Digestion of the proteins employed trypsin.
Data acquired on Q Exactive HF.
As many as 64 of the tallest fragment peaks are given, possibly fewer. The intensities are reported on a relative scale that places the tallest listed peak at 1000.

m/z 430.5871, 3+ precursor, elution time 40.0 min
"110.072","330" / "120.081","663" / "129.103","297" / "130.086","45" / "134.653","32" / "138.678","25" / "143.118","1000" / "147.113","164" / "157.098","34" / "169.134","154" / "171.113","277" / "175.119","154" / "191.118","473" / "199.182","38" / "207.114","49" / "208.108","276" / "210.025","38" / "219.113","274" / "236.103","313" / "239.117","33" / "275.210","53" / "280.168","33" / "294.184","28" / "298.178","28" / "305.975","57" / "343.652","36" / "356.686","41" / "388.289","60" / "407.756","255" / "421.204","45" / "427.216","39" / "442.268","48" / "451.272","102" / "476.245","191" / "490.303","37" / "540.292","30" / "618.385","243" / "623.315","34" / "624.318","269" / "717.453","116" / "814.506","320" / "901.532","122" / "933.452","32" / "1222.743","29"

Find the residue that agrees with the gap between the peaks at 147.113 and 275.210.
Here the gap is 128.097, a match for lysine (K) with its residue mass of 128.095.

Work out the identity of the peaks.
147.113 (y_1+ +K) | 275.210 (y_2+ +K) | 388.289 (y_3+ +L) | 618.385 (y_5+ +TE) | 717.453 (y_6+ +V) | 814.506 (y_7+ +P) | 407.756 (y_7++) | 901.532 (y_8+ +S) | 451.272 (y_8++) | 171.113 (b_2+ +AV) | 129.103 (y_1-H2O+) | 130.086 (y_1-NH3+) | 442.268 (y_8-H2O++) | 143.118 (a_2+) | 191.118 (internal-AF-CO) | 219.113 (internal-AF) | 280.168 (internal-PVT-H2O) | 298.178 (internal-PVT) | 120.081 (F immonium)

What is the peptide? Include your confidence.
AVAFSPVTELKK
Assignment confidence: 0.99

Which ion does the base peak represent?
What appears at m/z 143.118 is a_2+, namely the first 2 residues (AV), charge 1+, minus CO.